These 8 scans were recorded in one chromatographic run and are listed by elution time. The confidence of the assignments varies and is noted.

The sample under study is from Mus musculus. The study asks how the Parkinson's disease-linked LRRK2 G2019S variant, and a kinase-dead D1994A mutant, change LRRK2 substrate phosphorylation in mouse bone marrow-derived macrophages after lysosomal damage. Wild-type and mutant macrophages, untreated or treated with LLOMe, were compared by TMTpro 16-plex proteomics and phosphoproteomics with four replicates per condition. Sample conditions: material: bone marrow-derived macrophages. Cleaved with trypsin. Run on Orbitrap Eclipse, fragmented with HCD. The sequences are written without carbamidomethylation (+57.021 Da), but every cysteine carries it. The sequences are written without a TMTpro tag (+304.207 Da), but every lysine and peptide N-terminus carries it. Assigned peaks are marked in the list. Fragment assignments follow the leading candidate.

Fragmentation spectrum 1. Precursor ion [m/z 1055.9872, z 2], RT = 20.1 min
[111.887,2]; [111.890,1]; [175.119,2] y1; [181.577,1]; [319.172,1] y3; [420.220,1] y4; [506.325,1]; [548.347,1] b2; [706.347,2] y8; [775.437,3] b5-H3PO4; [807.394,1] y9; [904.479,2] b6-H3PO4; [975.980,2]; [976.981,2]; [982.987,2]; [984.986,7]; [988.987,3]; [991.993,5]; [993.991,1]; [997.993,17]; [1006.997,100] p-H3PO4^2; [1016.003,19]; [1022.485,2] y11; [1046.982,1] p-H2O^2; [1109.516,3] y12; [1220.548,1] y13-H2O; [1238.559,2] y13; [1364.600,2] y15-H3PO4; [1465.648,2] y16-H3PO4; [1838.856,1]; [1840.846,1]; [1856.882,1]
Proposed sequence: SRTGS(ph)ESSQTGASATSGR
Confidence in the match: 90%
Close rivals: SRT(ph)GSESSQTGASATSGR, probability 10%
Positional isomers that this scan does not fully resolve.

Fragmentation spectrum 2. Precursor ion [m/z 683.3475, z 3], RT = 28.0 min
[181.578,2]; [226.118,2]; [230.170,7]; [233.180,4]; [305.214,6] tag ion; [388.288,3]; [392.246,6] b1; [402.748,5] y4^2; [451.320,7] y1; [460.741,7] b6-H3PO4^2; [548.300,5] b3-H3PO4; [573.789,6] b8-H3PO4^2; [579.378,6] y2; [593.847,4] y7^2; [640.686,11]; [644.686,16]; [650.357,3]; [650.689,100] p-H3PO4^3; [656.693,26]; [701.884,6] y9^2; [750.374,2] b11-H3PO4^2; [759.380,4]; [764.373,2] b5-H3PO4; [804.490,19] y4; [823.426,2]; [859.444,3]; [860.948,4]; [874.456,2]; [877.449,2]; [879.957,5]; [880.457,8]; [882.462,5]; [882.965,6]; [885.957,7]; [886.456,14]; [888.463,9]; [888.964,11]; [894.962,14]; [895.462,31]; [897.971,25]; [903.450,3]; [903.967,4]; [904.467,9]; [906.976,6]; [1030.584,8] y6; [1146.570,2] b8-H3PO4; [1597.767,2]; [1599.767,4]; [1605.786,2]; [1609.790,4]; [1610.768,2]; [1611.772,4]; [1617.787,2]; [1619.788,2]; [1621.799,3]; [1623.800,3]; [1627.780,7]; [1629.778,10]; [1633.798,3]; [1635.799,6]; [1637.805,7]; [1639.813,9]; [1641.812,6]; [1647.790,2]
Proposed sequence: SSS(ph)SERPEPQQK
Confidence in the match: 60%
Close rivals: SS(ph)SSERPEPQQK, probability 35%
Positional isomers that this scan does not fully resolve.

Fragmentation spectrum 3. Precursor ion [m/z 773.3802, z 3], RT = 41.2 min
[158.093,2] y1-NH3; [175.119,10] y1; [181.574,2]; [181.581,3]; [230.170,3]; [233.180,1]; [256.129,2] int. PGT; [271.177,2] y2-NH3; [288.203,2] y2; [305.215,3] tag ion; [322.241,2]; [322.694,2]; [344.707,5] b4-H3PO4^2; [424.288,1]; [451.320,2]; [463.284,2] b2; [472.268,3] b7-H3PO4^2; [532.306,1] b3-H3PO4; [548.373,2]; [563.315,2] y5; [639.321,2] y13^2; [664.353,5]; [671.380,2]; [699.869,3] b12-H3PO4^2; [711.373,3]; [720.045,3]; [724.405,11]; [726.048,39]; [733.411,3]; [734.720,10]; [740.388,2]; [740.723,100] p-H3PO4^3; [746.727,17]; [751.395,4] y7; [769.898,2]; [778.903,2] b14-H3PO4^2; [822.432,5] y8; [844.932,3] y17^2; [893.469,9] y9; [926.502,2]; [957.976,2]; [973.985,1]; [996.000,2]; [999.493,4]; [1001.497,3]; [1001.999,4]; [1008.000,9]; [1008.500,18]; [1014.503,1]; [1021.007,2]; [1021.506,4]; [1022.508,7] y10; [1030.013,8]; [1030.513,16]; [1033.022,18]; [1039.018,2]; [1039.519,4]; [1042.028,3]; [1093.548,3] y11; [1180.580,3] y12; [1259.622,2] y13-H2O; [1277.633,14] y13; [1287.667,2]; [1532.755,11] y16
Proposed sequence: GTS(ph)RPGTPSAEAASTSSTLR
Confidence in the match: 95%
Close rivals: n/a

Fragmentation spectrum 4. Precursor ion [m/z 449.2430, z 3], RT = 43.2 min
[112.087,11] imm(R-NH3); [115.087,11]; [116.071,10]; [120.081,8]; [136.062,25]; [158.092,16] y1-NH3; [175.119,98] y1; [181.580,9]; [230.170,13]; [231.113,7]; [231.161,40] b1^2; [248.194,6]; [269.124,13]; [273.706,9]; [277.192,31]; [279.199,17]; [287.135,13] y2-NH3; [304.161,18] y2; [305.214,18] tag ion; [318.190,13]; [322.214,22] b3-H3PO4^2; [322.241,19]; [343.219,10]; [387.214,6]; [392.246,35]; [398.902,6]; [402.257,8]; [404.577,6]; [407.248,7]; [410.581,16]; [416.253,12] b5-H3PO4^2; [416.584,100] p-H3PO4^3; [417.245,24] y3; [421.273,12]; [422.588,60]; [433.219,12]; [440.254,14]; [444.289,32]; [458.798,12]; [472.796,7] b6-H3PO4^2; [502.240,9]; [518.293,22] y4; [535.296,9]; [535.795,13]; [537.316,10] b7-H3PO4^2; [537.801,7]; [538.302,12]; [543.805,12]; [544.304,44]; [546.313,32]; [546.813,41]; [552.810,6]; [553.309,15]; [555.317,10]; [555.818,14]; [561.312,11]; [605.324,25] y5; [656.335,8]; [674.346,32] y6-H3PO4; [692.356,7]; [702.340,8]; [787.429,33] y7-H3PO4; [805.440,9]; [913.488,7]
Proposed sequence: RLS(ph)STLER
Confidence in the match: 99%
Close rivals: n/a

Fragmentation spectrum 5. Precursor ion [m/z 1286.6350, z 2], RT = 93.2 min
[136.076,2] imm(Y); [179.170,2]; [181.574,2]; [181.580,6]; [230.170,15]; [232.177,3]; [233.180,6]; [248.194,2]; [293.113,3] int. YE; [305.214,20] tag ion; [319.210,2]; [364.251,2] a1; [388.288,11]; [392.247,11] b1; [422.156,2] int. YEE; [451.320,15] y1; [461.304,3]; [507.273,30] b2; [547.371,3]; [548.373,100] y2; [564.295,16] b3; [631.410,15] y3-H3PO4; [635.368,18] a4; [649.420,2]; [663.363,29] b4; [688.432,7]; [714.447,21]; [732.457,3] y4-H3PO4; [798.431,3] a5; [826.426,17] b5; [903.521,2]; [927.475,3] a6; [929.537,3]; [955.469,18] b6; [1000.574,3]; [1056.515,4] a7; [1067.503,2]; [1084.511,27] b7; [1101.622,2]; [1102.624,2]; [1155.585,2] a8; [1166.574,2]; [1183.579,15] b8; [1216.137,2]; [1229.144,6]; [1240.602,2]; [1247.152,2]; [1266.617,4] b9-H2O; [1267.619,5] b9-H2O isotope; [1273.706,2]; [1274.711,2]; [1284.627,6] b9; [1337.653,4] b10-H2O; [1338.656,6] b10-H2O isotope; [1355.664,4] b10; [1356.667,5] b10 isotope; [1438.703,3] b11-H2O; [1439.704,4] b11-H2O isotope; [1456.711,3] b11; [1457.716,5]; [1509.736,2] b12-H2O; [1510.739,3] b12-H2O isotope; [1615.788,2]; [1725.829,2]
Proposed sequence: SDGVYEEVTATASQTT(ph)PK
Confidence in the match: 45%
Close rivals: SDGVYEEVTATAS(ph)QTTPK, probability 25%; SDGVYEEVTATASQT(ph)TPK, probability 25%
Positional isomers that this scan does not fully resolve.

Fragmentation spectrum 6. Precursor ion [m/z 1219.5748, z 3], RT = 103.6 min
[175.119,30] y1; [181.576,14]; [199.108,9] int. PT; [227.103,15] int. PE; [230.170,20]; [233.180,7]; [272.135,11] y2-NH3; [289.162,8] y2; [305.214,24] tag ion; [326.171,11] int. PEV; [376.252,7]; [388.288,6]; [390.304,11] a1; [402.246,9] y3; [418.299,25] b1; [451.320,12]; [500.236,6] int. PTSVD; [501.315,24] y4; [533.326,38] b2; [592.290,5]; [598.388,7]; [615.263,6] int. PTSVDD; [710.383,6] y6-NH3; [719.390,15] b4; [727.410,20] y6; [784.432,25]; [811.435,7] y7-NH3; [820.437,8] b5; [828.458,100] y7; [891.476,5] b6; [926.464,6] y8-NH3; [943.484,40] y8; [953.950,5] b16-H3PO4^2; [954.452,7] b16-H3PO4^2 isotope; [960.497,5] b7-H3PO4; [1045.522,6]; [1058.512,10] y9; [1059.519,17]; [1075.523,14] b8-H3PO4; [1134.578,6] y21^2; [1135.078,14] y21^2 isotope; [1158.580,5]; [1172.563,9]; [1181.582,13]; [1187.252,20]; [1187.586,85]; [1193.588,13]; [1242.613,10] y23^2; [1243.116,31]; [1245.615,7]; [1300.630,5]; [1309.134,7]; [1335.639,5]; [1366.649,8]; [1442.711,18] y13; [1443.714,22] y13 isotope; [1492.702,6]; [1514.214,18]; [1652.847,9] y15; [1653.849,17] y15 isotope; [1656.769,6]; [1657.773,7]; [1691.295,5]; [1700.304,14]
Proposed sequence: LDGETAS(ph)DSESRAETAPLPTSVDDTPEVLNR
Confidence in the match: 95%
Close rivals: n/a

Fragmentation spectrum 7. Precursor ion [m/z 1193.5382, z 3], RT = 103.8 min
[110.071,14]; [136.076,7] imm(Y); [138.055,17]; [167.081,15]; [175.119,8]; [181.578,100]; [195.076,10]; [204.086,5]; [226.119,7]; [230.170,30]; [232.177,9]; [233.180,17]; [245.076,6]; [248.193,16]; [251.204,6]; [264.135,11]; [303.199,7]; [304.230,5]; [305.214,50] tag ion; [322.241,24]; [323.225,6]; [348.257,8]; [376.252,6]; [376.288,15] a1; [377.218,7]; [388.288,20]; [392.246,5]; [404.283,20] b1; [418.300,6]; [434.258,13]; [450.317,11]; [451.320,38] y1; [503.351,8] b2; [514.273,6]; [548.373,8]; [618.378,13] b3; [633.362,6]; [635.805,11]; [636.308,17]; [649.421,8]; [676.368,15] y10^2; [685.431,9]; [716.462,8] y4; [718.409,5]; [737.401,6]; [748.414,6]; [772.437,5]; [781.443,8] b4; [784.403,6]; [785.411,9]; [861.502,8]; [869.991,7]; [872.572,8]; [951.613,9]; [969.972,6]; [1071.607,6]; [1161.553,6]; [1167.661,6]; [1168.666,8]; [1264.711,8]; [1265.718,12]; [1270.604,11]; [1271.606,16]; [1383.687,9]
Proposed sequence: VVDYS(ph)QFQESDDADEDYGRDSGPPAK
Confidence in the match: 75%
Close rivals: VVDYSQFQES(ph)DDADEDYGRDSGPPAK, probability 5%; other, probability 20%
Positional isomers that this scan does not fully resolve.

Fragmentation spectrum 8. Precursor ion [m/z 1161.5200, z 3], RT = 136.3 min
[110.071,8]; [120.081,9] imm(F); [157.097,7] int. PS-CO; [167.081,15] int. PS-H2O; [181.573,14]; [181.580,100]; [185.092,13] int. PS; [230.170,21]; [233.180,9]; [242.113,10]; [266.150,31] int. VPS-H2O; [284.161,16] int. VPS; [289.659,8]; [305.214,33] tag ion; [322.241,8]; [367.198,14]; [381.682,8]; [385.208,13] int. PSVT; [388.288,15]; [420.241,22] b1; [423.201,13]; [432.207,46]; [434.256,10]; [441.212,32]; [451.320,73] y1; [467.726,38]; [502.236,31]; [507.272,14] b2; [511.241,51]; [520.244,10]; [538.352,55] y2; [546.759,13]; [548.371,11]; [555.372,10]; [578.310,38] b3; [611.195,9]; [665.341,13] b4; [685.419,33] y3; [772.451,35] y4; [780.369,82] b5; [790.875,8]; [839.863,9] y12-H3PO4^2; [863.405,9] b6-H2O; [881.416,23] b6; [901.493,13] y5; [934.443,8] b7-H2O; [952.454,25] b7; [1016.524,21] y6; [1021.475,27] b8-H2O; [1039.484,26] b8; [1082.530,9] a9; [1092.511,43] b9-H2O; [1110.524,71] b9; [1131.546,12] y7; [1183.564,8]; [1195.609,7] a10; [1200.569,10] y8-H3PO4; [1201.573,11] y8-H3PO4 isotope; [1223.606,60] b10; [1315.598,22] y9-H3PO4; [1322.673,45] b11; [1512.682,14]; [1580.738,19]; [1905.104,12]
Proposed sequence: DSASDTASAIVPSVTPS(ph)VDS(ph)DDESFSK
Confidence in the match: 65%
Close rivals: DSASDTASAIVPSVT(ph)PSVDS(ph)DDESFSK, probability 25%; DSASDTASAIVPS(ph)VTPSVDS(ph)DDESFSK, probability 10%
Positional isomers that this scan does not fully resolve.